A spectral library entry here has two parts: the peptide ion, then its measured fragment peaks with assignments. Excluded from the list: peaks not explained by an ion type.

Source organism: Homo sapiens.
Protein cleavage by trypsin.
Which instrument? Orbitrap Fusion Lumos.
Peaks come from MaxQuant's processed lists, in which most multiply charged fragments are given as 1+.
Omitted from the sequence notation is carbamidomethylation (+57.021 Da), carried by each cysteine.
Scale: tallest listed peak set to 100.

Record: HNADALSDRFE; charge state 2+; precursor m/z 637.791
110.071 [100.0] [imm H]
186.088 [4.2] [int NA]
224.115 [7.4] [a2]
234.096 [2.6] [b2-H2O]
235.083 [10.4] [b2-NH3]
252.110 [42.1] [b2]
305.136 [8.5] [b3-H2O]
323.146 [3.1] [b3]
438.176 [8.4] [b4]
451.232 [21.3] [y3]
490.728 [4.2] [b9++]
509.211 [6.2] [b5]
622.303 [3.0] [b6]
653.298 [7.3] [y5]
766.380 [10.8] [y6]
837.414 [52.8] [y7]
952.441 [29.0] [y8]
1023.479 [66.0] [y9]
1120.495 [12.5] [y10-NH3]
1137.522 [86.6] [y10]
Estimated confidence: 99%